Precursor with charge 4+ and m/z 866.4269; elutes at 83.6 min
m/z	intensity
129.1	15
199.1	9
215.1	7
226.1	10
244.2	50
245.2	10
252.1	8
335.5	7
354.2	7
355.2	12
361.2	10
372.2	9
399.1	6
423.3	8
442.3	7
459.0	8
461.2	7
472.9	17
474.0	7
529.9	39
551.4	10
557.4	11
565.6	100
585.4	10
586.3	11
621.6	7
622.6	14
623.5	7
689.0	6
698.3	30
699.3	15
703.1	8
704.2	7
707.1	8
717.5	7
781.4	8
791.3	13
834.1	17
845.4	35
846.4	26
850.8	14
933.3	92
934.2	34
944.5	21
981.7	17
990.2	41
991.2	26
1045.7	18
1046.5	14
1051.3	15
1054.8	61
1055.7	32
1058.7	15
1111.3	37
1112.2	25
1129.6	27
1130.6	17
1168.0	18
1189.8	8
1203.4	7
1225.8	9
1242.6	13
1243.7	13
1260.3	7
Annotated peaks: y(1)-H2O 129.1; y(2)-H2O 226.1; y(2) 244.2; b(2) 252.1; y(3)-H2O 354.2; y(3)-NH3 355.2; y(3) 372.2; b(3) 399.1; b(6)^2+ 423.3; b(7)^2+ 472.9; b(8)^2+ 529.9; b(9)^2+ 565.6; b(4) 585.4; y(5) 586.3; b(5) 698.3; b(5) iso1 699.3; y(12)^2+ 703.1; y(6) 717.5; y(14)^2+ 834.1; b(6) 845.4; y(16)^2+ 933.3; b(7) 944.5; y(17)^2+ 990.2; y(18)-H2O^2+ 1045.7; y(18)^2+ 1054.8; b(8) 1058.7; y(19)^2+ 1111.3; b(9) 1129.6; b(9) iso1 1130.6; y(20)^2+ 1168.0; y(10) 1189.8; y(21)^2+ 1203.4; b(10) 1242.6; y(22)^2+ 1260.3
Call: NHM(ox)WIFVNALIENPTFDSQTKENMTLQPK
Confidence: firm
Modifications: oxidation on M3 | Molecular formula: C154H236N40O47S2 | Calculated mass: 3461.6748 Da | Mass error: +1.1 ppm | Matched intensity: 67% | Cleavages seen: 19 of 28 | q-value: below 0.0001 | Protein: DNA topoisomerase 2-alpha (TOP2A, P11388) | Protein positions: 358-386 | Taxon: Homo sapiens | Observed mass: 3461.678 Da | Stretches of unproven order: N1-H2, P14-T15, F16-D17, S18-Q19, T20-N23, T25-L26, P28-K29

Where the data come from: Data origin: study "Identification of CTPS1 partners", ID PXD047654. The analysed material came from Homo sapiens. Sample conditions: strain: HEK293T; material: cells; extract: GFP-Trap immunoprecipitate, on-bead tryptic digest. Enzyme used for proteolysis: trypsin. Mass spectrometer Orbitrap Fusion, fragmentation HCD. Fragments were measured at unit resolution, so match them within 0.5 m/z.